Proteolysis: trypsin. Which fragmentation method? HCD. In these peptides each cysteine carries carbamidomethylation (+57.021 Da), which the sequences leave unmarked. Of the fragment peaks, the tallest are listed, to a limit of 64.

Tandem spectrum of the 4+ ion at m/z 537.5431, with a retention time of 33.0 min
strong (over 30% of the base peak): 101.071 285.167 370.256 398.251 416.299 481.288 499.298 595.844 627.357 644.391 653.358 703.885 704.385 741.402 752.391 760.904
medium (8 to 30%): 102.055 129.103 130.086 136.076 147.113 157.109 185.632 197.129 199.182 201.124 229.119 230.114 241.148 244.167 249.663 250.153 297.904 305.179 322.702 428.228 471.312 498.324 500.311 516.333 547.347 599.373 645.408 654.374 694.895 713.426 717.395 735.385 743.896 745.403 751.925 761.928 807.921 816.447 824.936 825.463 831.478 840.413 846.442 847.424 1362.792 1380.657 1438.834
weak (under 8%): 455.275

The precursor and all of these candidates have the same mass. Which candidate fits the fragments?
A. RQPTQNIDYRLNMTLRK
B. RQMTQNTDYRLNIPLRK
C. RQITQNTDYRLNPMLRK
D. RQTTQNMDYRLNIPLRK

C. Counting the matched b and y ions gives 3 for A, 6 for B, 17 for C and 4 for D.

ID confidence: 99%
Interpreted peaks: imm(Q) = 101.071; y1-H2O = 129.103; y1-NH3 = 130.086; imm(Y) = 136.076; y1 = 147.113; TQ internal = 230.114; b4-H2O²⁺ = 241.148; b4²⁺ = 250.153; b2 = 285.167; b5-H2O²⁺ = 305.179; y5²⁺ = 322.702; a3 = 370.256; b3 = 398.251; y3 = 416.299; b4-H2O = 481.288; b4 = 499.298; y4 = 547.347; y9²⁺ = 595.844; b5 = 627.357; y5 = 644.391; y10²⁺ = 653.358; y11²⁺ = 703.885; y11²⁺+i = 704.385; b6 = 741.402; b12²⁺ = 752.391; y12²⁺ = 760.904; y13²⁺ = 824.936